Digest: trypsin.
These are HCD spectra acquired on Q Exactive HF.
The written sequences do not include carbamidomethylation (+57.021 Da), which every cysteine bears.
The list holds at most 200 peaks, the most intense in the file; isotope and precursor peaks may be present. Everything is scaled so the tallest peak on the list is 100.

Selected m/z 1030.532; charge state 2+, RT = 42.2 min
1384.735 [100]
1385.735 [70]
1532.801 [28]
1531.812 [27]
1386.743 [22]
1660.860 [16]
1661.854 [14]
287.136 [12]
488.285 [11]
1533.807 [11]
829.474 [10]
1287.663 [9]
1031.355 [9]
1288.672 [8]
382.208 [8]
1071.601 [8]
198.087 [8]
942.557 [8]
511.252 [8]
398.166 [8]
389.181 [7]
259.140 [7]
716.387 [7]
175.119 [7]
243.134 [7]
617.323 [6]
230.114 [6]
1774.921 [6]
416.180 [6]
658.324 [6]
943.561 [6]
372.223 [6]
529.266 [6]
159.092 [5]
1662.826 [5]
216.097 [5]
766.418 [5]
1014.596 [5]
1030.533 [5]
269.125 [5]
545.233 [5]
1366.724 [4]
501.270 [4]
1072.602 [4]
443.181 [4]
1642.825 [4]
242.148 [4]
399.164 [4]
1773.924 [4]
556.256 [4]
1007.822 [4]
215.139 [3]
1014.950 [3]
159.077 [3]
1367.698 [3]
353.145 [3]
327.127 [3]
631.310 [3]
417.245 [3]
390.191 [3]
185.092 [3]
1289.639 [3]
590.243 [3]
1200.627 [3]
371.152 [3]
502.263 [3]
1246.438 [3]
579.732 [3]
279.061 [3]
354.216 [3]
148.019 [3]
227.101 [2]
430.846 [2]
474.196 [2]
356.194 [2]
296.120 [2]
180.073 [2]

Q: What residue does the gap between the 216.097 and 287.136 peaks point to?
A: A gap of 71.039 fits alanine (A), residue mass 71.037.

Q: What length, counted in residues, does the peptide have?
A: 19 residues in total.

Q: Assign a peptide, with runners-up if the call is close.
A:
- GTGALEFPSEEILVEALER: 99%

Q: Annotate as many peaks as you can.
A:
ion	m/z
b2	159.077
y1	175.119
internal PS	185.092
b3-H2O	198.087
internal LE-CO	215.139
b3	216.097
internal TGA	230.114
internal GAL	242.148
internal LE	243.134
a4	259.140
b4-H2O	269.125
b4	287.136
b5-H2O	382.208
y3	417.245
y4	488.285
a6	501.270
b6-H2O	511.252
b6	529.266
y5	617.323
b7-H2O	658.324
y6	716.387
y13++	766.418
y7	829.474
y8	942.557
y8 iso1	943.561
p++	1030.533
y9	1071.601
y9 iso1	1072.602
y10	1200.627
y11	1287.663
y11 iso1	1288.672
y12-H2O	1366.724
y12-NH3	1367.698
y12	1384.735
y12 iso1	1385.735
y12 iso2	1386.743
y13	1531.812
y14-H2O	1642.825
y14	1660.860
y14 iso1	1661.854
y15	1773.924
y15 iso1	1774.921

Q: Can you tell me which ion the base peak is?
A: The annotation at m/z 1384.735 is y12, which stands for the last 12 residues (PSEEILVEALER), charge 1+.

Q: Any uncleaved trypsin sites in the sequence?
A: No.

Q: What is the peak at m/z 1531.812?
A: m/z 1531.812 is labelled y13, which refers to the last 13 residues (FPSEEILVEALER), charge 1+.